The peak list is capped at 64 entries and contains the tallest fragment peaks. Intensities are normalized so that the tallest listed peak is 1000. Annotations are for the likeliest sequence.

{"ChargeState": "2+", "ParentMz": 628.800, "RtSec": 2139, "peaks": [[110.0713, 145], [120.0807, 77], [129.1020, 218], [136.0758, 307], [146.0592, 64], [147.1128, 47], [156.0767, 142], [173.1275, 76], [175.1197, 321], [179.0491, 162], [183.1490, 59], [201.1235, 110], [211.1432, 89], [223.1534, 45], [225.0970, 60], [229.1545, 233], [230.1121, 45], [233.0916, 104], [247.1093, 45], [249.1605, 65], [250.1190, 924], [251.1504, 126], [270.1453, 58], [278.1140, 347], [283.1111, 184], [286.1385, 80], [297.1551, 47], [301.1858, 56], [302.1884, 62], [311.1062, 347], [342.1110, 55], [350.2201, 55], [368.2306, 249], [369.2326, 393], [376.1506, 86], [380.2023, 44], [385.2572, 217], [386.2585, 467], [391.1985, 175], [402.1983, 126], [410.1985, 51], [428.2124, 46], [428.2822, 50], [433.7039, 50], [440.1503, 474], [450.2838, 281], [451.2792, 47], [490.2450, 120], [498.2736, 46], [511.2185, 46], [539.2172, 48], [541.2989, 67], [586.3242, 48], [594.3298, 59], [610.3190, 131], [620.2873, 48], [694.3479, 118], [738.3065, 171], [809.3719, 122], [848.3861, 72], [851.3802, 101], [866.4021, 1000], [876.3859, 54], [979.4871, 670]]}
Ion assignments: {"imm(F)": 120.08, "y_1-H2O": 129.10, "imm(Y)": 136.08, "y_1": 147.11, "a_2": 250.12, "b_2": 278.11, "int. IGD": 286.14, "b_3": 391.20, "y_7(2+)": 433.70, "y_3": 450.28, "y_8(2+)": 490.25, "parent-NH3(2+)": 620.29, "y_5": 694.35, "y_6": 809.37, "y_7-H2O": 848.39, "y_7": 866.40, "y_8": 979.49}
Best candidate: NYIGDEDFRK [confident]
Modifications: none; Share of listed intensity explained: 45%; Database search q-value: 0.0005; From protein: Aminopeptidase (npepps, A0A8M1NSE3); Taxon: Danio rerio

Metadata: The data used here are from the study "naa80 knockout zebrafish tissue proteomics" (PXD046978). Biological source: Danio rerio. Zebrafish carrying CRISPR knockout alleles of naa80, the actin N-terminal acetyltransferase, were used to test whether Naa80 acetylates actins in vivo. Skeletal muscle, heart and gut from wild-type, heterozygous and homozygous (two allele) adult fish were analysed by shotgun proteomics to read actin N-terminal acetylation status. Recorded for this sample: material: gut; genotype: wild type. Peptides were produced with trypsin as the protease. The fragmentation method was HCD, and the measurements were made on Orbitrap Exploris 480.